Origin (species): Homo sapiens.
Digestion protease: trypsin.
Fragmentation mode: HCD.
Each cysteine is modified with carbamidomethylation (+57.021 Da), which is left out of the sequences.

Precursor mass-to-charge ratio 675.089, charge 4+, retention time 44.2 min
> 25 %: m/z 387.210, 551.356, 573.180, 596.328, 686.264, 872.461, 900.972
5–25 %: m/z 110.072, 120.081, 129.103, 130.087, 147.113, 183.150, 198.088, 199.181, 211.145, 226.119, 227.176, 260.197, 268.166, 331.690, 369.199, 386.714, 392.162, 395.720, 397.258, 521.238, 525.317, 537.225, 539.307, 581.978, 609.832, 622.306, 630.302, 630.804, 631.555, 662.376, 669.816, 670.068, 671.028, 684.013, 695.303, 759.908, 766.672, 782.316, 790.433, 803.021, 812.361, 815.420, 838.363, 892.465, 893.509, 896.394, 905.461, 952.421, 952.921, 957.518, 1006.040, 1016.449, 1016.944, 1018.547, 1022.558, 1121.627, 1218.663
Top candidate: [Acetyl]-GDEDDIPLGPQSNVSLLDQHQHLK 0.90
Mods: acetylation on the N-terminus | Molecular formula: C115H181N33O42 | Explained intensity: 36% | Backbone bonds with an ion: 14 of 23 | Protein match: Probable ATP-dependent RNA helicase DDX41 (DDX41, Q9UJV9) | Species: Homo sapiens | Precursor neutral mass: 2696.327 Da
Annotation: y16^2 900.972, y15^2 872.461, y6-17^2 387.210, y15^3 581.978, y13^2 759.908, y1 147.113, immonium H 110.072, internal-PLG 268.166, y7 905.461, y10 1218.663, y1-18 129.103, y18^3 671.028, y2 260.197, y5 662.376, y3 397.258, y4 525.317, y1-17 130.087, y8 1018.547, y17^2 957.518, y6^2 395.720, y5^2 331.690, y6 790.433, y16-17^2 892.465, y18^2 1006.040, y14-17^2 815.420, y10^2 609.832
Another precursor seems to contribute: ILVEGDGIPPPIK [z=2] - b2 227.176, y5 551.356, y9 893.509, y10 1022.558, y11 1121.627